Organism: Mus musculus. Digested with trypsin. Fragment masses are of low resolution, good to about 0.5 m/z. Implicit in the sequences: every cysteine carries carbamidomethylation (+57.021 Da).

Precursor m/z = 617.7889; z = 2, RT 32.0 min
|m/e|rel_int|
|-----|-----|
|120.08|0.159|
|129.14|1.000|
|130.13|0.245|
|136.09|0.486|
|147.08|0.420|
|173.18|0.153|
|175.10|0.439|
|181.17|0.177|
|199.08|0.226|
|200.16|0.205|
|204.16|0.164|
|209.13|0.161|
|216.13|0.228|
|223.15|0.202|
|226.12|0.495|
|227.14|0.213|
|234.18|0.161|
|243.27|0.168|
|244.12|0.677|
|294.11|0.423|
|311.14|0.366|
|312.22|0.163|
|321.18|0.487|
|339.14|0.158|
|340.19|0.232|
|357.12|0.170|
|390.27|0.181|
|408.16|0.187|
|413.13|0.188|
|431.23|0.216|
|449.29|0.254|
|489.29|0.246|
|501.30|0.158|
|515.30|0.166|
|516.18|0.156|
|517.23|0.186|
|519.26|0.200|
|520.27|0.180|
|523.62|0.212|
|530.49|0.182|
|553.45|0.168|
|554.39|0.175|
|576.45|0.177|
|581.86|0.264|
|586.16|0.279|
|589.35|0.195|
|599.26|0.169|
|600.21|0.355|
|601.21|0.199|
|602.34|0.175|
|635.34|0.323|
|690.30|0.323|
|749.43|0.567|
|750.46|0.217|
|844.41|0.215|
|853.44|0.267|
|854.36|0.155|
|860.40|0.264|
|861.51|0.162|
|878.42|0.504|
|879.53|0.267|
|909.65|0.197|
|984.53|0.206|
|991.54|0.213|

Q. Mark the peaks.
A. y(1) (147.08) | y(2) (234.18) | y(3) (321.18) | y(4) (449.29) | y(5) (635.34) | y(6) (749.43) | y(7) (878.42) | y(8) (991.54) | y(9)^2 (553.45) | b(2) (244.12) | b(3) (357.12) | b(5) (600.21) | y(1)-H2O (129.14) | y(7)-H2O (860.40) | b(2)-H2O (226.12) | b(3)-H2O (339.14) | b(3)-NH3 (340.19) | a(2) or y(2)-H2O (216.13) | y(6)+i (750.46) | y(7)-H2O+i (861.51) | y(7)+i (879.53)

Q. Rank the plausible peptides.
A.
1. ENIENWQSSK: near certain

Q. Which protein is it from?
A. Pre-mRNA cleavage complex 2 protein Pcf11 (Pcf11, G3X9Z4), residues 584 to 593.

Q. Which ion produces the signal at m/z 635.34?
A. m/z 635.34 is due to y(5), that is, the last 5 residues (WQSSK), charge 1+.

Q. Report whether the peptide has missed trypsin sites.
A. No missed sites.

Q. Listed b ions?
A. b2, b3 and b5.